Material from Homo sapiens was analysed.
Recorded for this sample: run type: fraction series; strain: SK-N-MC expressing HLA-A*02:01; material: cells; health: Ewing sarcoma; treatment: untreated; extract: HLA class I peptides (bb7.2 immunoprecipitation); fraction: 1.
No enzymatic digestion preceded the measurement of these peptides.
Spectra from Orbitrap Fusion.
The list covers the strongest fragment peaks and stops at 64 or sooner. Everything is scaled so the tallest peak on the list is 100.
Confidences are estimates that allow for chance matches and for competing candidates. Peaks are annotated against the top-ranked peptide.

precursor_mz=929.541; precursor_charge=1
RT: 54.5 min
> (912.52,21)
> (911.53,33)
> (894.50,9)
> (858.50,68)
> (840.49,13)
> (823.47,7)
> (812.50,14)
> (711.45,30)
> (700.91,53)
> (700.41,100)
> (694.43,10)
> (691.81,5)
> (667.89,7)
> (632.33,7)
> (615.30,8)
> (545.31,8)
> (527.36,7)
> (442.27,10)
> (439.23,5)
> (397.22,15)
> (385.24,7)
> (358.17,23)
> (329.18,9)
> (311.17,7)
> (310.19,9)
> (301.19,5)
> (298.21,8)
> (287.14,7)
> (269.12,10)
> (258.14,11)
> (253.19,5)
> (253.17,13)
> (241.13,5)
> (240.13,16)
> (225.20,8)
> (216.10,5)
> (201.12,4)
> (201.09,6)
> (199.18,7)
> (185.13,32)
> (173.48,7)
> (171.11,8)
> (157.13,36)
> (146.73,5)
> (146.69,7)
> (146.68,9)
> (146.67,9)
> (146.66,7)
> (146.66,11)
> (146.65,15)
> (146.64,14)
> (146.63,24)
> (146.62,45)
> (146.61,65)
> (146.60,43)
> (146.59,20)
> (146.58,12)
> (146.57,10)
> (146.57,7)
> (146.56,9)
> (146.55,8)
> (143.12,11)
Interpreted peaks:
* 858.50 = y8
* 157.13 = a2
* 911.53 = parent-H2O
* 185.13 = b2
* 711.45 = b7
* 912.52 = parent-NH3
* 240.13 = int LSG-H2O
* 812.50 = a8
* 840.49 = b8
* 258.14 = int LSG
* 442.27 = b5
* 694.43 = b7-NH3
* 615.30 = y6-NH3
* 545.31 = y5
* 298.21 = b3
* 823.47 = b8-NH3
* 632.33 = y6
* 385.24 = b4
* 201.09 = y2-H2O
Peptide: ALLSGLREA
Est. probability: 99%
Not ruled out: nothing close
Chemical formula: C40H72N12O13; Intensity explained: 34%; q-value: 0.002; Source protein: Lysine-specific histone demethylase 1A (KDM1A, O60341); Taxon: Homo sapiens; Order not shown by the fragments: L6-R7